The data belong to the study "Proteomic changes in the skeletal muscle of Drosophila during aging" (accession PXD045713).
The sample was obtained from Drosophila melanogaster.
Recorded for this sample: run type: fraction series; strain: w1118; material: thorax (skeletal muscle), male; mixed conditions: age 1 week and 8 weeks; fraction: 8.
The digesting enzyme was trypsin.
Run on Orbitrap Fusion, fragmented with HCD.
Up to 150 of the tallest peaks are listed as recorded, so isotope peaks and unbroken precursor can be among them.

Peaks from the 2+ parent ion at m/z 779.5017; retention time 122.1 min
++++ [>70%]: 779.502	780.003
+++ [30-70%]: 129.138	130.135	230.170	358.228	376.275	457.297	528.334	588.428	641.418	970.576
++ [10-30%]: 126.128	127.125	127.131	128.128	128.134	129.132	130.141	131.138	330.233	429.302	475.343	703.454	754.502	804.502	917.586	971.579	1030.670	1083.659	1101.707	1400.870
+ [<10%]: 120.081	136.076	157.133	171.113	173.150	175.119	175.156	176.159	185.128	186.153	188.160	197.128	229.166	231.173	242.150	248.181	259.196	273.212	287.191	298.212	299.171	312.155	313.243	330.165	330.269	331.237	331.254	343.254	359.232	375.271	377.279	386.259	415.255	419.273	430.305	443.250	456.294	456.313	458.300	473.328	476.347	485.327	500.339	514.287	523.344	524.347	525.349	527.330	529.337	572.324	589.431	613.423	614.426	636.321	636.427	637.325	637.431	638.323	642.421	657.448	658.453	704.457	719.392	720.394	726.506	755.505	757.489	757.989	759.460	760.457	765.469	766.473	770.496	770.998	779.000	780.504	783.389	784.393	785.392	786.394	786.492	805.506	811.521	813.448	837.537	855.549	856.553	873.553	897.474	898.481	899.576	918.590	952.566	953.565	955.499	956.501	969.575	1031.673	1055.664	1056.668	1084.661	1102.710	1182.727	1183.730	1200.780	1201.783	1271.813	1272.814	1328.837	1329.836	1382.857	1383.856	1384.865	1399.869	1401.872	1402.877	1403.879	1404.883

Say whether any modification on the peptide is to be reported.
Yes. To be listed: a TMT 6/10/11-plex tag on the N-terminus and a TMT 6/10/11-plex tag on K11.

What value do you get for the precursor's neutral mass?
The calculation (m/z − 1.00728) × 2 returns 1556.989 Da.

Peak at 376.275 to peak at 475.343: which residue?
The step is 99.068; valine (V) has residue mass 99.068 and matches it.

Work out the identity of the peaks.
376.275 [y1] | 475.343 [y2] | 588.428 [y3] | 703.454 [y4] | 804.502 [y5] | 917.586 [y6] | 1030.670 [y7] | 1101.707 [y8] | 1200.780 [y9] | 1271.813 [y10] | 287.191 [b1] | 358.228 [b2] | 457.297 [b3] | 528.334 [b4] | 641.418 [b5] | 754.502 [b6] | 855.549 [b7] | 970.576 [b8] | 1083.659 [b9] | 1182.727 [b10] | 786.492 [y5-H2O] | 899.576 [y6-H2O] | 837.537 [b7-H2O] | 952.566 [b8-H2O] | 259.196 [a1] | 330.233 [a2] | 429.302 [a3] | 500.339 [a4] | 613.423 [a5] | 726.506 [a6] | 1055.664 [a9] | 770.496 [prec-H2O++] | 779.502 [prec++] | 157.133 [int AI-CO] | 171.113 [int AV] | 185.128 [int AI] | 242.150 [int AVA] | 298.212 [int AIL] | 312.155 [int LTD-H2O] | 330.165 [int LTD] | 443.250 [int ILTD] | 230.170 [intact tag] | 126.128 [reporter] | 127.125 [reporter] | 127.131 [reporter] | 128.128 [reporter] | 128.134 [reporter] | 129.132 [reporter] | 129.138 [reporter] | 130.135 [reporter] | 130.141 [reporter] | 131.138 [reporter] | 231.173 [intact tag 13C] | 331.237 [a2 13C] | 359.232 [b2 13C] | 377.279 [y1 13C] | 430.305 [a3 13C] | 458.300 [b3 13C] | 476.347 [y2 13C] | 529.337 [b4 13C] | 589.431 [y3 13C] | 614.426 [a5 13C] | 642.421 [b5 13C] | 704.457 [y4 13C] | 755.505 [b6 13C] | 770.998 [prec-H2O++ 13C] | 780.003 [prec++ 13C] | 780.504 [prec++ 13C2] | 805.506 [y5 13C] | 856.553 [b7 13C] | 918.590 [y6 13C] | 953.565 [b8-H2O 13C] | 971.579 [b8 13C] | 1031.673 [y7 13C] | 1056.668 [a9 13C] | 1084.661 [b9 13C] | 1102.710 [y8 13C] | 1183.730 [b10 13C] | 1201.783 [y9 13C] | 1272.814 [y10 13C]

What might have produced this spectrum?
1. [TMT6plex]-GAVAILTDIVK[TMT6plex]: near certain, 99%
Probably mixed in: [TMT6plex]-M[Oxidation]SATFIGNSTAIQELFK[TMT6plex] [z=3] - 523.344 [y2] | 636.321 [b4] | 636.427 [y3] | 765.469 [y4] | 783.389 [b5]